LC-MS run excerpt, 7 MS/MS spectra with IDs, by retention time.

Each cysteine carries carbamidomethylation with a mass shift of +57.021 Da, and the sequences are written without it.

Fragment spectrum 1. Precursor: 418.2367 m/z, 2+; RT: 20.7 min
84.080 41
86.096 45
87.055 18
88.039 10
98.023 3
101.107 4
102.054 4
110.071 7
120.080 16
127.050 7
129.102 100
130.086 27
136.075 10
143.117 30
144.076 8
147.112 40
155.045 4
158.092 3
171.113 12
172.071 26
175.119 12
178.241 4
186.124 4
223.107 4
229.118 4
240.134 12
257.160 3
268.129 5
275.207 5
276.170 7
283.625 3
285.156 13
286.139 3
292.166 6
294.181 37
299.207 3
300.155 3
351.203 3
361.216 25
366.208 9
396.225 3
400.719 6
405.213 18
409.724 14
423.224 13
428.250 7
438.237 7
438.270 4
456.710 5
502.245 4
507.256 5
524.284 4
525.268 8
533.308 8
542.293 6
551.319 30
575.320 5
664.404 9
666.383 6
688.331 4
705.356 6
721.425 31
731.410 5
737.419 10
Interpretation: NGIKEFK
ID confidence: 99%
Modified residues: none
Matched intensity: 72%
What each peak is: y1 147.11; y2 294.18; y3 423.22; y4 551.32; y5 664.40; y6 721.43; y6(2+) 361.22; b2 172.07; b3 285.16; b5 542.29; y1-H2O 129.10; y1-NH3 130.09; y2-H2O 276.17; y3-H2O 405.21; y4-H2O 533.31; b2-NH3 155.05; b3-NH3 268.13; b4-NH3 396.23; b5-H2O 524.28; b5-NH3 525.27; a1 87.06; a2 144.08; a3 257.16; prec-NH3(2+) 409.72; int GIK 299.21; int GIKE 428.25; immonium K-NH3 84.08; immonium L/I 86.10; immonium K 101.11; immonium E 102.05; immonium F 120.08
Likely interfering peptide: VADIYKK [z=2] - b2 171.11; y2 275.21; b3 286.14; y3 438.27; y5 666.38; y6 737.42

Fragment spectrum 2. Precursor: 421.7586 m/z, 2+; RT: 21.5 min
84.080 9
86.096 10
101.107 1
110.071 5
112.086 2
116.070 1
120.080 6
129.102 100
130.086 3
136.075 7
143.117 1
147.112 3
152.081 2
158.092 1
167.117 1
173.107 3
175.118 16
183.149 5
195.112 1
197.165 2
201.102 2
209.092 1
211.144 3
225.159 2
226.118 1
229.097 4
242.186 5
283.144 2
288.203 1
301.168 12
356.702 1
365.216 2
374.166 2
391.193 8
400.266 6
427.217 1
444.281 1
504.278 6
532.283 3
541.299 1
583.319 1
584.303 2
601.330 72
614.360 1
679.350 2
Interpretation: LKPLTDR
ID confidence: 99%
Modified residues: none
Matched intensity: 50%
What each peak is: y1 175.12; y3 391.19; y4 504.28; y5 601.33; y5(2+) 301.17; y6(2+) 365.22; b2 242.19; y1-NH3 158.09; y3-NH3 374.17; y5-H2O 583.32; y5-NH3 584.30; y6-NH3(2+) 356.70; b2-NH3 225.16; int PL-CO 183.15; int PL 211.14; int PLTD 427.22; immonium K-NH3 84.08; immonium L/I 86.10; immonium K 101.11; immonium R-NH3 112.09

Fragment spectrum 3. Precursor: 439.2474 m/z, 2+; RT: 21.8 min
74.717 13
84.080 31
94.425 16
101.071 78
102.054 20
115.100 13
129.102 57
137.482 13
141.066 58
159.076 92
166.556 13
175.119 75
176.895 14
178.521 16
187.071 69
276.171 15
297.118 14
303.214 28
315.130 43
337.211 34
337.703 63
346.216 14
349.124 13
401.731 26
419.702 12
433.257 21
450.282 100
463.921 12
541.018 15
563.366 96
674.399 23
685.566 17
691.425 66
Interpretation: GEQIFKR
ID confidence: 99%
Modified residues: none
Matched intensity: 74%
What each peak is: y1 175.12; y2 303.21; y3 450.28; y4 563.37; y5 691.43; y5(2+) 346.22; b2 187.07; b3 315.13; y3-NH3 433.26; y5-NH3 674.40; y5-NH3(2+) 337.70; y6-H2O(2+) 401.73; b3-H2O 297.12; a2 159.08; int FK 276.17; immonium K-NH3 84.08; immonium Q 101.07; immonium E 102.05

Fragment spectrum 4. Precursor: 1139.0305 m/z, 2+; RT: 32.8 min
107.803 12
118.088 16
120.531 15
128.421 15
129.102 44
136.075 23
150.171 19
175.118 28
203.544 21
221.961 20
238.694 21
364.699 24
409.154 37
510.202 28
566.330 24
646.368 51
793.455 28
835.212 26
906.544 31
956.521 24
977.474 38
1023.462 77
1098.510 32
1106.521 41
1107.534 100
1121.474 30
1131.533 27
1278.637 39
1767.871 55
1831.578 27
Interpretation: NFM(+15.99)TPQTYTVTSEDGQWKK
ID confidence: 90%
Modified residues: oxidation on M3
Matched intensity: 32%
What each peak is: y5 646.37; y8 977.47; y11 1278.64; y15 1767.87; b3 409.15; b4 510.20; y1-H2O 129.10; immonium Y 136.08

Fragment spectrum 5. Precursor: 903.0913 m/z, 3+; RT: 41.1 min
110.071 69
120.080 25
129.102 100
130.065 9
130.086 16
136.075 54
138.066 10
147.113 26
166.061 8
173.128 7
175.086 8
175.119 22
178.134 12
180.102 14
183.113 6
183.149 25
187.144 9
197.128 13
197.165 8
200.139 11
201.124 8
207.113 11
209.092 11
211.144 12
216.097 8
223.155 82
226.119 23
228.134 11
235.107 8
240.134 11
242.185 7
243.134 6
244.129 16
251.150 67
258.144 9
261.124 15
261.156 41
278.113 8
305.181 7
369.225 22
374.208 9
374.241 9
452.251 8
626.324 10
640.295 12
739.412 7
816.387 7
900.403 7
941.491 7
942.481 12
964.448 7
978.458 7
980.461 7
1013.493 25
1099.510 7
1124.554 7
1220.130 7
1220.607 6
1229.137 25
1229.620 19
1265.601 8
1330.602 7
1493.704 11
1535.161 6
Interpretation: KLTEEM(+15.99)GYFVDLDHPYITYDNK
ID confidence: 90%
Modified residues: oxidation on M6
Matched intensity: 41%
Protein's organism: Prevotella intermedia
What each peak is: y1 147.11; y2 261.16; y5 640.30; y8 1013.49; y12 1493.70; y16(2+) 980.46; b2 242.19; y1-H2O 129.10; y1-NH3 130.09; y2-NH3 244.13; y4-H2O(2+) 261.12; b11-CH4SO 1265.60; int PYI 374.21; immonium H 110.07; immonium F 120.08; immonium Y 136.08

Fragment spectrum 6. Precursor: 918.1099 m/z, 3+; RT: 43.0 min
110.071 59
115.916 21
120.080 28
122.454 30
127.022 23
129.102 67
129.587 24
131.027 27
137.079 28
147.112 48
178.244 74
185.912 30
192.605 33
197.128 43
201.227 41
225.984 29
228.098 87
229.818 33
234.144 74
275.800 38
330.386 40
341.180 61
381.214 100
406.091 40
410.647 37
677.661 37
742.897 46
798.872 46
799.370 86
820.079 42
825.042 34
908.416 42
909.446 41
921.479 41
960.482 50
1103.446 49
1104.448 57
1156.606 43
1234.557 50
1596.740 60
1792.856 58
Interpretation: ASSLYTVHTPVPAGHDYFDEALFSK
ID confidence: 90%
Modified residues: none
Matched intensity: 51%
What each peak is: y1 147.11; y2 234.14; y3 381.21; y10 1234.56; y14 1596.74; y14(2+) 798.87; y16 1792.86; b9 960.48; b11 1156.61; y1-H2O 129.10; b3-H2O 228.10; b4-H2O 341.18; int PV 197.13; immonium H 110.07; immonium F 120.08; y14(2+) iso1 799.37

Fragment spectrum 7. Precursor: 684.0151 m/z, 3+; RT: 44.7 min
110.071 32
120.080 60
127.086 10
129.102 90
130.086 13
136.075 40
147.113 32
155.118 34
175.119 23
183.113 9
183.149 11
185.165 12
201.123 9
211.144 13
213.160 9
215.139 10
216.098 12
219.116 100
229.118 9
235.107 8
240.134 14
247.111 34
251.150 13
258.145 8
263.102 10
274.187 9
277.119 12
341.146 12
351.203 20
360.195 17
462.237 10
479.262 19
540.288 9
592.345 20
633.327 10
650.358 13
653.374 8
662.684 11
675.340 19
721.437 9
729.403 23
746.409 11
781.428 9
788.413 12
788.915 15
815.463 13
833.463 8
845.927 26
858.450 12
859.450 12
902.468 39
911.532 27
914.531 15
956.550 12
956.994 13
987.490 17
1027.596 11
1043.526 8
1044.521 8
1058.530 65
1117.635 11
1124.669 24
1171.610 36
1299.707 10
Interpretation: M(+15.99)VIDFEKIAEEHIQGFK
ID confidence: 99%
Modified residues: oxidation on M1
Matched intensity: 68%
What each peak is: y1 147.11; y3 351.20; y4 479.26; y4(2+) 240.13; y5 592.35; y6 729.40; y7 858.45; y8 987.49; y9 1058.53; y10 1171.61; y11 1299.71; y11(2+) 650.36; y13(2+) 788.41; y14(2+) 845.93; y15(2+) 902.47; b2 247.11; b3 360.20; y1-H2O 129.10; y1-NH3 130.09; y4-NH3 462.24; b2-CH4SO 183.11; a2 219.12; prec-CH4SO(3+) 662.68; int VI-CO 185.17; int ID-CO 201.12; int VI 213.16; int ID 229.12; int DF-CO 235.11; int HI 251.15; int EK 258.15; int DF 263.10; int FE 277.12; immonium H 110.07; immonium F 120.08; y13(2+) iso1 788.92; y7 iso1 859.45

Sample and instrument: Taxonomy: Prevotella intermedia ATCC 25611 = DSM 20706. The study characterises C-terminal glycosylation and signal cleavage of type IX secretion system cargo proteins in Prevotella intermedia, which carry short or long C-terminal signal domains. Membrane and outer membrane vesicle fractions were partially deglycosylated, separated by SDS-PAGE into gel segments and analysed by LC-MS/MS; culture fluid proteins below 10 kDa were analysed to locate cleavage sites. The sample: strain: ATCC 25611; medium: brain-heart infusion and tryptic soy broth with hemin, vitamin K and cysteine; time: 24 h growth. Proteolysis was carried out with trypsin. Acquisition instrument: Orbitrap Fusion Lumos.